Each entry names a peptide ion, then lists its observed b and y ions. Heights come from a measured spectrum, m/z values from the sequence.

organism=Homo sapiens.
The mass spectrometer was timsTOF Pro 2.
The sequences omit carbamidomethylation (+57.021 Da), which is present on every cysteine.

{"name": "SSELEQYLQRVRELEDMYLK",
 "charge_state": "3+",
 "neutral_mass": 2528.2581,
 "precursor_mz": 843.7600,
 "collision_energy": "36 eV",
 "Mz": [260.197, 304.114, 546.241, 554.301, 846.959, 988.490, 992.520, 1113.583, 1135.542, 1178.104, 1192.084, 1196.598],
 "rel_int": [812, 913, 1000, 645, 74, 503, 577, 698, 705, 530, 302, 248],
 "ion": ["y2", "b3", "b5", "y4", "y13^2", "b16^2", "y15^2", "y17^2", "b18^2", "y18^2", "b19^2", "y9"]}

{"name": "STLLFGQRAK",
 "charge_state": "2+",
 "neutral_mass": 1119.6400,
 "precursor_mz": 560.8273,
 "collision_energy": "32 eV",
 "Mz": [302.171, 374.251, 415.255, 559.331, 562.324, 619.345, 706.399, 819.484, 903.505, 932.568, 974.542, 1033.615],
 "rel_int": [189, 133, 281, 934, 216, 105, 1000, 220, 97, 345, 142, 142],
 "ion": ["b3", "y3", "b4", "y5", "b5", "b6", "y6", "y7", "b8", "y8", "b9", "y9"]}

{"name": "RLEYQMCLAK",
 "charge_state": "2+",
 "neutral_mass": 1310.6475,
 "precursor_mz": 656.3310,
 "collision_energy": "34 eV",
 "Mz": [218.150, 399.235, 491.265, 562.298, 622.305, 690.357, 750.364, 821.397, 913.427, 981.428, 1094.512, 1165.549],
 "rel_int": [413, 1000, 491, 365, 557, 251, 479, 509, 575, 293, 389, 323],
 "ion": ["y2", "b3", "y4", "b4", "y5", "b5", "y6", "b6", "y7", "b7", "b8", "b9"]}

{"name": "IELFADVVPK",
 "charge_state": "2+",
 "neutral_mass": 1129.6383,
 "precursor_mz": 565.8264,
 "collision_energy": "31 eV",
 "Mz": [243.134, 244.166, 343.234, 356.218, 442.302, 503.286, 557.329, 574.324, 628.366, 689.350, 775.435, 788.419, 887.487, 888.519, 1017.562],
 "rel_int": [428, 244, 240, 283, 151, 153, 379, 144, 851, 83, 765, 136, 16, 1000, 252],
 "ion": ["b2", "y2", "y3", "b3", "y4", "b4", "y5", "b5", "y6", "b6", "y7", "b7", "b8", "y8", "y9"]}

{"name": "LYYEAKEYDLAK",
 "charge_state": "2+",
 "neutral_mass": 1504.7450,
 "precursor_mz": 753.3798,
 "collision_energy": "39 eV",
 "Mz": [277.155, 331.234, 440.218, 569.261, 609.324, 640.298, 738.367, 768.393, 866.462, 897.435, 937.499, 1066.542, 1175.526, 1229.605, 1288.610, 1359.647],
 "rel_int": [709, 895, 581, 750, 564, 403, 524, 177, 500, 613, 621, 742, 605, 1000, 210, 387],
 "ion": ["b2", "y3", "b3", "b4", "y5", "b5", "y6", "b6", "y7", "b7", "y8", "y9", "b9", "y10", "b10", "b11"]}